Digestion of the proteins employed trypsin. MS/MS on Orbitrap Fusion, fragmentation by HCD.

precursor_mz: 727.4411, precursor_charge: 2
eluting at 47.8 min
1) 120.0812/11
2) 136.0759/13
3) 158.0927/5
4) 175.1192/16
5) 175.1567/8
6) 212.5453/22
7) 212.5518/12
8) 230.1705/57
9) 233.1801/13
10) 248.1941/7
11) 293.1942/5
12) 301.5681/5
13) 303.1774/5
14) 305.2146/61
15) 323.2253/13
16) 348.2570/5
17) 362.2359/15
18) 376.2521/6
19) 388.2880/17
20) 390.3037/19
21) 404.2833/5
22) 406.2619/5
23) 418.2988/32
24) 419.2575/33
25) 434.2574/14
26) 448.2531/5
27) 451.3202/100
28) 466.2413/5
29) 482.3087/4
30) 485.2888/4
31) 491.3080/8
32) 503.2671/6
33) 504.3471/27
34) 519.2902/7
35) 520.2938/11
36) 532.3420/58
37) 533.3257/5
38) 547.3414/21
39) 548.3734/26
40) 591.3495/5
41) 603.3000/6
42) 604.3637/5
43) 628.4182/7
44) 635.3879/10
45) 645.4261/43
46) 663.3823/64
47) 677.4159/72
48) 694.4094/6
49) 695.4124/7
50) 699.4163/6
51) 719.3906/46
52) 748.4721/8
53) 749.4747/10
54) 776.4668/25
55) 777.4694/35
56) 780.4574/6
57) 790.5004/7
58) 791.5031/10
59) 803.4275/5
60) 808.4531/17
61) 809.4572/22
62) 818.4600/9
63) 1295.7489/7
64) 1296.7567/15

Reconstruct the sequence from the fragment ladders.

At charge 2+, a precursor m/z of 727.4411 gives a neutral mass of 1452.868 Da.

The y ions, taken from the C-terminus, build up from water plus a proton (19.018):
y1 451.3202: +432.3024 = K(+304.21)
y2 548.3734: +97.0532 = P
y3 645.4261: +97.0527 = P
From the last y ion up to MH+: 808.45 = a gap, left open

Beginning at a proton (1.007), read the b ions from the N-terminus:
b1 418.2988: +417.2915 = L/I with the terminal +304.21
b2 532.3420: +114.0432 = N
b3 695.4124: +163.0704 = Y

Given the precursor mass, the b ion at 695.4124 and the y ion at 645.4261 break bonds that are 114.04 apart: N

The peptide in the match is (tmtpro)-LNYNPPK(tmtpro), at 1452.859 Da by calculation. The ladders do not distinguish L from I.

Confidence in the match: fairly confident, 90%
Matched peaks:
  136.0759 imm. Y
  305.2146 cleaved tag
  390.3037 a1
  418.2988 b1
  451.3202 y1
  504.3471 a2
  532.3420 b2
  548.3734 y2
  645.4261 y3
  695.4124 b3
Apparently also in the isolation window: (tmtpro)-GGIMLPEK(tmtpro) (2+, m/z 726.94): b2 419.2575, b4 663.3823, y3 677.4159, b5 776.4668, y4 790.5004